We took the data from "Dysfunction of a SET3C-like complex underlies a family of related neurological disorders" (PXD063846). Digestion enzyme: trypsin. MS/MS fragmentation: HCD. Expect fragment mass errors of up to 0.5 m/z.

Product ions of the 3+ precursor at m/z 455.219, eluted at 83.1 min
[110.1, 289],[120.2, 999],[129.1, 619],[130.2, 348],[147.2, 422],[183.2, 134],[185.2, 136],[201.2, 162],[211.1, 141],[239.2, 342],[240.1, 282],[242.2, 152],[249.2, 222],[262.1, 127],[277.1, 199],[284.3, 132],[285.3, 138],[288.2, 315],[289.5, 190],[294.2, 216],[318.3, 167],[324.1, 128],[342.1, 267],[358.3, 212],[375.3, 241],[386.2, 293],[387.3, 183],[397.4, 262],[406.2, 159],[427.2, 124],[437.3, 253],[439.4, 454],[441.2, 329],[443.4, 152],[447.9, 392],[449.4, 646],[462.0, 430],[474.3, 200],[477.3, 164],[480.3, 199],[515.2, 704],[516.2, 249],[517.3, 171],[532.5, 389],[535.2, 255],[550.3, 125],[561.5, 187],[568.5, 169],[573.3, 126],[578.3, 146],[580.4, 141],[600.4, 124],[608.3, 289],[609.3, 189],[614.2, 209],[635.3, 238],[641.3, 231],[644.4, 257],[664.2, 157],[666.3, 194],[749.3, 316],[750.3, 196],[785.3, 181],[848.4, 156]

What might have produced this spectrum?
(-17.03)-QQFEVNGHFFK [very strong]

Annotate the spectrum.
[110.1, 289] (immonium H),[120.2, 999] (immonium F),[129.1, 619] (y(1)-H2O),[130.2, 348] (unassigned),[147.2, 422] (y(1)),[183.2, 134] (unassigned),[185.2, 136] (unassigned),[201.2, 162] (unassigned),[211.1, 141] (unassigned),[239.2, 342] (unassigned),[240.1, 282] (unassigned),[242.2, 152] (unassigned),[249.2, 222] (unassigned),[262.1, 127] (unassigned),[277.1, 199] (y(2)-NH3),[284.3, 132] (unassigned),[285.3, 138] (unassigned),[288.2, 315] (unassigned),[289.5, 190] (unassigned),[294.2, 216] (y(2)),[318.3, 167] (y(5)(2+)),[324.1, 128] (unassigned),[342.1, 267] (unassigned),[358.3, 212] (unassigned),[375.3, 241] (y(6)(2+)),[386.2, 293] (unassigned),[387.3, 183] (unassigned),[397.4, 262] (unassigned),[406.2, 159] (unassigned),[427.2, 124] (unassigned),[437.3, 253] (unassigned),[439.4, 454] (unassigned),[441.2, 329] (y(3)),[443.4, 152] (unassigned),[447.9, 392] (unassigned),[449.4, 646] (precursor-H2O(3+)),[462.0, 430] (b(8)(2+)),[474.3, 200] (unassigned),[477.3, 164] (unassigned),[480.3, 199] (unassigned),[515.2, 704] (unassigned),[516.2, 249] (unassigned),[517.3, 171] (unassigned),[532.5, 389] (unassigned),[535.2, 255] (unassigned),[550.3, 125] (unassigned),[561.5, 187] (unassigned),[568.5, 169] (unassigned),[573.3, 126] (unassigned),[578.3, 146] (y(4)),[580.4, 141] (unassigned),[600.4, 124] (b(10)-H2O(2+)),[608.3, 289] (unassigned),[609.3, 189] (unassigned),[614.2, 209] (unassigned),[635.3, 238] (y(5)),[641.3, 231] (unassigned),[644.4, 257] (unassigned),[664.2, 157] (unassigned),[666.3, 194] (unassigned),[749.3, 316] (y(6)),[750.3, 196] (y(6)+i),[785.3, 181] (unassigned),[848.4, 156] (y(7))

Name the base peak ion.
The ion immonium F gives the peak at m/z 120.2; it corresponds to the immonium ion of phenylalanine.